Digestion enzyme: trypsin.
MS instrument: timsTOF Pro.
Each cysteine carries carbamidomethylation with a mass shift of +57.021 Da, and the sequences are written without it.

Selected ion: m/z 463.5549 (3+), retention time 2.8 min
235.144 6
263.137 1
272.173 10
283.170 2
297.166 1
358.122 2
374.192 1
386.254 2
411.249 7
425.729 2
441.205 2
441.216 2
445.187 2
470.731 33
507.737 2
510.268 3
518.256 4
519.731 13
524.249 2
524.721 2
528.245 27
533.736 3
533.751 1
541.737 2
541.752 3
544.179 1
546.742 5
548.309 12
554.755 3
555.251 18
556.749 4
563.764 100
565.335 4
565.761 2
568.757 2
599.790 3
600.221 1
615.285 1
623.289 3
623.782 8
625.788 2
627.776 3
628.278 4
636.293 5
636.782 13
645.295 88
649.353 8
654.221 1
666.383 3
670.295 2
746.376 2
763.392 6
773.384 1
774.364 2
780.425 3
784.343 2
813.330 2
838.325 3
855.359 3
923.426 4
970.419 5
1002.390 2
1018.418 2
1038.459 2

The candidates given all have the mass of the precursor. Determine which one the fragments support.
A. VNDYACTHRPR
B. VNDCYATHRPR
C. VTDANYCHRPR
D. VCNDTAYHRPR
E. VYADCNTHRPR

Select E (VYADCNTHRPR). b and y ions that find a matching peak: 5 for A, 5 for B, 4 for C, 4 for D and 10 for E.

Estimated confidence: 0.99
Interpreted peaks: 563.764 is y9++, 645.295 is y10++, 470.731 is y7++, 528.245 is y8++, 555.251 is y9-NH3++, 636.782 is y10-NH3++, 519.731 is y8-NH3++, 548.309 is y4-NH3, 272.173 is y2, 649.353 is y5-NH3, 411.249 is y3-NH3, 235.144 is a2, 763.392 is y6-NH3, 636.293 is y10-H2O++, 923.426 is y7-NH3, 565.335 is y4, 554.755 is y9-H2O++, 780.425 is y6, 666.383 is y5, 1038.459 is y8-NH3, 283.170 is y4++, 263.137 is b2